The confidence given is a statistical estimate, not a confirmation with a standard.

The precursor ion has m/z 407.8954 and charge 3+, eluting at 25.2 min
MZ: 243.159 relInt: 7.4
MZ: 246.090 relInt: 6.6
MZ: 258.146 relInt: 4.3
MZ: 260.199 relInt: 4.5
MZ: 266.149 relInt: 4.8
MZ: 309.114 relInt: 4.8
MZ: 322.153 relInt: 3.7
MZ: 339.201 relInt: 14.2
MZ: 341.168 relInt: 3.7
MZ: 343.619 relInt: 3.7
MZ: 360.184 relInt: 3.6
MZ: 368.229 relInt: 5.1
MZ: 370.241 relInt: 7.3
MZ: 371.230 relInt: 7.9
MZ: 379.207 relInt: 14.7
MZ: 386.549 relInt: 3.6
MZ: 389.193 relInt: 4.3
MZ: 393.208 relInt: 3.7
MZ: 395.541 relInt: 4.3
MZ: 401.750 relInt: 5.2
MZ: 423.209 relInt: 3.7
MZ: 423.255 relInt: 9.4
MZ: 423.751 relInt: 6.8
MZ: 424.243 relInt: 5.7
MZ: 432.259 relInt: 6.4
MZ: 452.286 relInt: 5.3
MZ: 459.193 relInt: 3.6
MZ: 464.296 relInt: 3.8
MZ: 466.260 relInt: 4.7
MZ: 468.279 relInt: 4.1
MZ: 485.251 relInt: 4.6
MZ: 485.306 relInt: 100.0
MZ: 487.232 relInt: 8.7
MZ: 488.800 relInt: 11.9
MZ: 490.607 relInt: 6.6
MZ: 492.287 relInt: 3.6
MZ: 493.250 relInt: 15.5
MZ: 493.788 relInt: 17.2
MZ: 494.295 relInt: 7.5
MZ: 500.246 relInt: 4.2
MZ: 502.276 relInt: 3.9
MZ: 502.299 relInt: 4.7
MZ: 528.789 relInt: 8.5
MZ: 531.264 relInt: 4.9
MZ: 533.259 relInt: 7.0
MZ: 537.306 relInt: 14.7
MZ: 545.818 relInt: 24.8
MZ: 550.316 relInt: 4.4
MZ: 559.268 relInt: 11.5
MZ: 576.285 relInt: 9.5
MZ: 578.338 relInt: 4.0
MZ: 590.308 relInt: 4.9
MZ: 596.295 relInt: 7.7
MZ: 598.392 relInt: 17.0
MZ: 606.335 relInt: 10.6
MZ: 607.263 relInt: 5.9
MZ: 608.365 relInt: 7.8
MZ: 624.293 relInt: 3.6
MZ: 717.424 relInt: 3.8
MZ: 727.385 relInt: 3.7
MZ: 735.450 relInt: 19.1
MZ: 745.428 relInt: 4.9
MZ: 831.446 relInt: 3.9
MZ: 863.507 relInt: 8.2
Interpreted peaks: {"y2 +IK": 260.20, "y4 +PQ": 485.31, "y4++": 243.16, "y5 +I": 598.39, "y6 +H": 735.45, "y6++": 368.23, "y7 +Q": 863.51, "y7++": 432.26, "y8++ +L": 488.80, "y9++ +N": 545.82, "b2 +MN": 246.09, "b4 +LQ": 487.23, "b5 +H": 624.29, "y3-H2O": 370.24, "y3-NH3": 371.23, "y4-NH3": 468.28, "y9-NH3++": 537.31, "b3-H2O": 341.17, "b5-NH3": 607.26, "b6-H2O++": 360.18, "a5": 596.30, "IPQ internal": 339.20, "LQH internal": 379.21, "IPQI internal": 452.29, "NLQH internal": 493.25}
First choice: MNLQHIPQIK
ID confidence: 0.99
PTMs: none | Elemental formula: C54H92N16O14S | Matched intensity: 60% | Bond coverage: 7 of 9 | Measured neutral mass: 1220.664 Da | Residues the ladder does not order: P7-Q8, I9-K10

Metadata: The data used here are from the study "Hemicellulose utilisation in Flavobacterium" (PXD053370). Source species: Flavobacterium sp. F52. Sample details: material: whole cells; medium: minimal A medium with glucose. Proteins were digested with trypsin. MS/MS acquired on Orbitrap Fusion.